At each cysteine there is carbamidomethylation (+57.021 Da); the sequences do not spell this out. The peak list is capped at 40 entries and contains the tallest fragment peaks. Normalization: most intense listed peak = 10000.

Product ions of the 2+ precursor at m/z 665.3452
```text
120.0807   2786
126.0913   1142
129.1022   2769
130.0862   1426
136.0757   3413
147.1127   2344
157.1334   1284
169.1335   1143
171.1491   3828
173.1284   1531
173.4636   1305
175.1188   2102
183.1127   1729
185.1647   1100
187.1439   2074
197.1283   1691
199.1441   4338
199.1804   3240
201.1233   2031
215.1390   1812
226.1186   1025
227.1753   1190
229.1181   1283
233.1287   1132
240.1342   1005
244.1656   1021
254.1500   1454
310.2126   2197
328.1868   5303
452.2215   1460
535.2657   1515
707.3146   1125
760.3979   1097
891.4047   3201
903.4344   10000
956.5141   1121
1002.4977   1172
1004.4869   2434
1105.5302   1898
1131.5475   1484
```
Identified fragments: 175.1188 y1, 535.2657 y5, 707.3146 y7, 903.4344 y9, 452.2215 y9^2, 1002.4977 y10, 1131.5475 y11, 199.1441 b2, 328.1868 b3, 171.1491 a2, 254.1500 PVG internal
Best candidate: VVEVPVGDAMTGR
Posterior probability: 99%
Alternatives: nothing close
Formula: C56H96N16O19S
Monoisotopic mass: 1328.6758 Da
Precursor error: +0.0 ppm
Observed mass: 1328.676 Da

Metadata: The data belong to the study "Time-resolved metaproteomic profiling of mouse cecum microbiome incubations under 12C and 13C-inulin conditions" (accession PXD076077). The digest was prepared with trypsin. The peptide ions were fragmented by HCD; the mass spectrometer was Orbitrap Fusion.